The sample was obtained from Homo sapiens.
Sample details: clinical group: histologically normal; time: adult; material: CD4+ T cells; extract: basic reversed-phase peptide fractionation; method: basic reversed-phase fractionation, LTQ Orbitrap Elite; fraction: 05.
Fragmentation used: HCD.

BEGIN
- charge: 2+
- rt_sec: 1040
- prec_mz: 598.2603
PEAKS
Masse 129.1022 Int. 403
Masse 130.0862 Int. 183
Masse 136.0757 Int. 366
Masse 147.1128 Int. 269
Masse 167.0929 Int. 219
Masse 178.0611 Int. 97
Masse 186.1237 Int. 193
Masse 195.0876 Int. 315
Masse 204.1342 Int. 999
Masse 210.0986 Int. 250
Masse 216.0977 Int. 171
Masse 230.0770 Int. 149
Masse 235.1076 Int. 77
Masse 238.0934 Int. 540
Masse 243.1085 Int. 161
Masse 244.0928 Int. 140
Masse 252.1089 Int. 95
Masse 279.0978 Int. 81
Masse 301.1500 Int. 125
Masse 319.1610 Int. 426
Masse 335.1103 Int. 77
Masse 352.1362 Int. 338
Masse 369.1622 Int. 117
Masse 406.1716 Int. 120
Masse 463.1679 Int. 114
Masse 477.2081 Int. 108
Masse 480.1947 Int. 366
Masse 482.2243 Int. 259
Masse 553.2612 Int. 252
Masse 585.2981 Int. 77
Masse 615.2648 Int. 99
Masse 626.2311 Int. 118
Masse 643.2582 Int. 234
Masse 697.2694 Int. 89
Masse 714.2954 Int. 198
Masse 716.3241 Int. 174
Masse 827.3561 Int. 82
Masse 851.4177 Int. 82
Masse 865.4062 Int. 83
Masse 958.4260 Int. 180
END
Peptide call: (carb)-GHNQYAYDGK
Estimated confidence: 0.99
Precursor mass error: +0.5 ppm
Cleavages seen: 8 of 9
Precursor neutral mass: 1194.506 Da
Stretches of unproven order: G1-H2
Labelled peaks: y_1-H2O 129.1022 | y_1-NH3 130.0862 | Imm-Y 136.0757 | y_1 147.1128 | y_2-H2O 186.1237 | y_2 204.1342 | a_2 210.0986 | internal-YA 235.1076 | b_2 238.0934 | internal-NQ 243.1085 | internal-HN 252.1089 | internal-YD 279.0978 | y_3-H2O 301.1500 | y_3 319.1610 | b_3-NH3 335.1103 | b_3 352.1362 | internal-NQY 406.1716 | b_4-NH3 463.1679 | internal-NQYA 477.2081 | b_4 480.1947 | y_4 482.2243 | y_5 553.2612 | a_5 615.2648 | b_5-NH3 626.2311 | b_5 643.2582 | b_6-NH3 697.2694 | b_6 714.2954 | y_6 716.3241 | y_7-NH3 827.3561 | y_8 958.4260